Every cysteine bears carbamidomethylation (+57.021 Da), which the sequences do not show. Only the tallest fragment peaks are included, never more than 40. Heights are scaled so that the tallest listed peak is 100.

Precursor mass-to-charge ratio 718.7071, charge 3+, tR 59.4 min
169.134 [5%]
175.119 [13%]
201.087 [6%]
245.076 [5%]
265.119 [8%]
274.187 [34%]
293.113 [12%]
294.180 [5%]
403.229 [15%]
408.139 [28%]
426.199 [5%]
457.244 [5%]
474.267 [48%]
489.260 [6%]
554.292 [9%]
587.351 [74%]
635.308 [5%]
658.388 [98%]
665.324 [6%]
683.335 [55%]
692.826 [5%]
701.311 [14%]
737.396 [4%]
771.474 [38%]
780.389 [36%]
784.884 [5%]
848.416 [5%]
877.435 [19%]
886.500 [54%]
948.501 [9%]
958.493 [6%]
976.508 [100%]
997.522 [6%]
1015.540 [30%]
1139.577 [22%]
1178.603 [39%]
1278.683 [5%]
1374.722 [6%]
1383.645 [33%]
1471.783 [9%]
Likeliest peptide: KPAAADEPPVYEDLAIAEVR, secure
Theoretical neutral mass: 2153.1004 Da
Mass error: -0.5 ppm
Bonds covered: 14 of 19
Protein match: DUF726 domain protein (SMACR_04271, A0A8S9A3Y5)
Residues: 202-221
Species: Sordaria macrospora
Precursor neutral mass: 2153.099 Da
Order not fixed by the main ion series: K1-D6
Peak identities:
169.134 [5%] [n/a]
175.119 [13%] [y_1]
201.087 [6%] [internal AE]
245.076 [5%] [internal DE]
265.119 [8%] [internal YE-CO]
274.187 [34%] [y_2]
293.113 [12%] [internal YE]
294.180 [5%] [y_5++]
403.229 [15%] [y_3]
408.139 [28%] [internal YED]
426.199 [5%] [internal PAAAD]
457.244 [5%] [y_4-NH3]
474.267 [48%] [y_4]
489.260 [6%] [n/a]
554.292 [9%] [b_6]
587.351 [74%] [y_5]
635.308 [5%] [n/a]
658.388 [98%] [y_6]
665.324 [6%] [b_7-H2O]
683.335 [55%] [b_7]
692.826 [5%] [n/a]
701.311 [14%] [internal PPVYED]
737.396 [4%] [n/a]
771.474 [38%] [y_7]
780.389 [36%] [b_8]
784.884 [5%] [n/a]
848.416 [5%] [n/a]
877.435 [19%] [b_9]
886.500 [54%] [y_8]
948.501 [9%] [n/a]
958.493 [6%] [b_10-H2O]
976.508 [100%] [b_10]
997.522 [6%] [y_9-H2O]
1015.540 [30%] [y_9]
1139.577 [22%] [b_11]
1178.603 [39%] [y_10]
1278.683 [5%] [n/a]
1374.722 [6%] [y_12]
1383.645 [33%] [b_13]
1471.783 [9%] [y_13]

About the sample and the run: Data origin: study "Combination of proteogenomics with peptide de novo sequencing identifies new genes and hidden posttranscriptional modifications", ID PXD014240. Organism: Sordaria macrospora. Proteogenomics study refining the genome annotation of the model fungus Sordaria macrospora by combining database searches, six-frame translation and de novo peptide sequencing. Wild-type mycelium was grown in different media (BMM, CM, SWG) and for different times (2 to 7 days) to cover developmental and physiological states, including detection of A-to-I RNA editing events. For digestion, trypsin was used.